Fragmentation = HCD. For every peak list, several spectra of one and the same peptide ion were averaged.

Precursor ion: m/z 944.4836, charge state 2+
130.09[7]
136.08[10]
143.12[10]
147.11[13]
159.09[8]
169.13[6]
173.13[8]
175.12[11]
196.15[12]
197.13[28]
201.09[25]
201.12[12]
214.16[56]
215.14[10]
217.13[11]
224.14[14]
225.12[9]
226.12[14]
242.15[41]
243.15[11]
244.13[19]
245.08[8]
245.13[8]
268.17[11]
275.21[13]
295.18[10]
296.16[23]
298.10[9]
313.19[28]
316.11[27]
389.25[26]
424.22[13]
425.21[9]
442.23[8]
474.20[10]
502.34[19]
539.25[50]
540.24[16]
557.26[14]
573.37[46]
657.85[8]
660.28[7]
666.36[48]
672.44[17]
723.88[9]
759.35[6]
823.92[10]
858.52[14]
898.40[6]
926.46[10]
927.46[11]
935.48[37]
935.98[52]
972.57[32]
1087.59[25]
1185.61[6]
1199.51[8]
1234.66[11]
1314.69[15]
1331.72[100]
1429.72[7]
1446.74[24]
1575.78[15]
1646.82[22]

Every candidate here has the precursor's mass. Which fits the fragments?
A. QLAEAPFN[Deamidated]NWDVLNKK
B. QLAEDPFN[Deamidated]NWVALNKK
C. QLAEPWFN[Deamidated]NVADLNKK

Answer: B (QLAEDPFN[Deamidated]NWVALNKK). Tally of matched b and y ions: 12 for A, 21 for B and 12 for C.

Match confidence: high
What each peak is:
130.09 → y1-NH3
147.11 → y1
159.09 → W immonium
201.09 → internal-AE
214.16 → a2
217.13 → internal-PF-CO
224.14 → b2-H2O
225.12 → b2-NH3
242.15 → b2
243.15 → internal-NK
245.08 → internal-ED
245.13 → internal-PF
275.21 → y2
295.18 → b3-H2O
296.16 → b3-NH3
298.10 → internal-AED-H2O
313.19 → b3
316.11 → internal-AED
389.25 → y3
424.22 → b4-H2O
425.21 → b4-NH3
442.23 → b4
474.20 → internal-PFN[Deamidated]N
502.34 → y4
539.25 → b5-H2O
540.24 → b5-H2O 13C
557.26 → b5
573.37 → y5
657.85 → y11-NH3++
660.28 → internal-PFN[Deamidated]NW
666.36 → y11++
672.44 → y6
723.88 → y12++
759.35 → internal-PFN[Deamidated]NWV
823.92 → y14++
858.52 → y7
898.40 → b8-H2O
935.48 → parent-H2O++
935.98 → parent-NH3++
972.57 → y8
1087.59 → y9
1199.51 → b10-NH3
1234.66 → y10
1314.69 → y11-NH3
1331.72 → y11
1429.72 → y12-NH3
1446.74 → y12
1575.78 → y13
1646.82 → y14